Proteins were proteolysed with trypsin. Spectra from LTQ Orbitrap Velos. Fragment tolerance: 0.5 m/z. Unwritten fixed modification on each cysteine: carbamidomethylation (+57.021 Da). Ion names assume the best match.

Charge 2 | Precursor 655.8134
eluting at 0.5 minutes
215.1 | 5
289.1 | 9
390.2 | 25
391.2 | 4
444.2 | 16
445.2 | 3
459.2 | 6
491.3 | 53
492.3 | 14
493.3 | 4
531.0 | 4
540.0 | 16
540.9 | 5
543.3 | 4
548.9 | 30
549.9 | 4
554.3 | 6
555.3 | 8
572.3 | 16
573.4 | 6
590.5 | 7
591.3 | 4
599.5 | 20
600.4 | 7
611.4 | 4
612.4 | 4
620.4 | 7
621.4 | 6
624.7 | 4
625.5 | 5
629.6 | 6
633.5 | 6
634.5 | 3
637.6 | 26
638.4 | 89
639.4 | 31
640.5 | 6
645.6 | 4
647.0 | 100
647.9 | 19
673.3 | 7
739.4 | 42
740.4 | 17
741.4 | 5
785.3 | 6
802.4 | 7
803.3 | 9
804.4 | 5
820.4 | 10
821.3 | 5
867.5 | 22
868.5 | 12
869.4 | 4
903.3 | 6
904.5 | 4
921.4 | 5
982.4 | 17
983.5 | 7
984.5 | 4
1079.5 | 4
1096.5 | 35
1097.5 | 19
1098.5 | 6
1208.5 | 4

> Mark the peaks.
215.1 (b2), 289.1 (y2), 390.2 (y3), 391.2 (y3 iso1), 444.2 (b4), 445.2 (b4 iso1), 491.3 (y4), 492.3 (y4 iso1), 540.0 (y9-H2O(2+)), 548.9 (y9(2+)), 554.3 (b5-H2O), 555.3 (b5-NH3), 572.3 (b5), 573.4 (b5 iso1), 599.5 (y10(2+)), 638.4 (y5), 639.4 (y5 iso1), 647.0 (precursor-H2O(2+)), 673.3 (b6), 739.4 (y6), 740.4 (y6 iso1), 802.4 (b7-H2O), 803.3 (b7-NH3), 804.4 (b7-NH3 iso1), 820.4 (b7), 821.3 (b7 iso1), 867.5 (y7), 868.5 (y7 iso1), 903.3 (b8-H2O), 921.4 (b8), 982.4 (y8), 983.5 (y8 iso1), 1079.5 (y9-NH3), 1096.5 (y9), 1097.5 (y9 iso1)

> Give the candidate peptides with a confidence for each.
ITNDQTFTTNR
Confidence in the match: 99%